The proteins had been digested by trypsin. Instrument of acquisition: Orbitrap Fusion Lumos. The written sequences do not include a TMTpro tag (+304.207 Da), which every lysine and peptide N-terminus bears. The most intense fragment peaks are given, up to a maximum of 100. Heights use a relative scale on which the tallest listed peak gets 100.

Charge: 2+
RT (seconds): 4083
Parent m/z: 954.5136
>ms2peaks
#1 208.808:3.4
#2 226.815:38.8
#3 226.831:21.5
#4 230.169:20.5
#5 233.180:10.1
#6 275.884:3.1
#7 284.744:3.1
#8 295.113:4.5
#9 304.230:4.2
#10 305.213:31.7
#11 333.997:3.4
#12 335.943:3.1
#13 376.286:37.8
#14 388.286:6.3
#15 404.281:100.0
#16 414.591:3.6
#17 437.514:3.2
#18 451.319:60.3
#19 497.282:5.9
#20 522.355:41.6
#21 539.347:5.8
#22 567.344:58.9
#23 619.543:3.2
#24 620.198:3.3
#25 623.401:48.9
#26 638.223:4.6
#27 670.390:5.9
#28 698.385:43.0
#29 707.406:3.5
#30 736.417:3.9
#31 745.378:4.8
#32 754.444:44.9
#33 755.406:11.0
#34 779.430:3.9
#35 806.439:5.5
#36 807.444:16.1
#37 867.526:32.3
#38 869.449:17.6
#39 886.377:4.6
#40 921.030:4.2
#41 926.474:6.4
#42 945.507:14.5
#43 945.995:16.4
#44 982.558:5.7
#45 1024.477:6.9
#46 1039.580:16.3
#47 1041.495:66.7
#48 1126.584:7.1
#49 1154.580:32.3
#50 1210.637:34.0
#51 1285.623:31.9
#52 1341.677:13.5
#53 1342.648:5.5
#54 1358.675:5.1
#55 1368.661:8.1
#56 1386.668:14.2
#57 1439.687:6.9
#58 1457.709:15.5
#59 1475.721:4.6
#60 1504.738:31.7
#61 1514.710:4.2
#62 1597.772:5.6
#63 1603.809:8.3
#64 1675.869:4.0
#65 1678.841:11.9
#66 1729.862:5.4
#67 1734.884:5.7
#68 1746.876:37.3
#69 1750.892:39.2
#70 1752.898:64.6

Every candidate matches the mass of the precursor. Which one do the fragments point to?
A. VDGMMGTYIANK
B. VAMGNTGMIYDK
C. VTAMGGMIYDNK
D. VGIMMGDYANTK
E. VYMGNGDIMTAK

Best fit: E
Matched fragment ions of the b and y series: 4 for A, 4 for B, 5 for C, 4 for D and 21 for E.

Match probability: 0.99
Peaks accounted for:
b1	404.281
b7	1041.495
y1	451.319
b2	567.344
y3	623.401
y4	754.444
b3	698.385
y2	522.355
a1	376.286
y9	1210.637
b8	1154.580
y5	867.526
b9	1285.623
intact tag	305.213
y11	1504.738
b5	869.449
parent-NH3^2	945.995
y7	1039.580
b11	1457.709
parent-H2O^2	945.507
b10	1386.668
y10	1341.677
b4	755.406
b10-H2O	1368.661
a8	1126.584
b11-H2O	1439.687
b7-NH3	1024.477
b6	926.474
a3	670.390
a2	539.347
y6	982.558
a10	1358.675
internal YM	295.113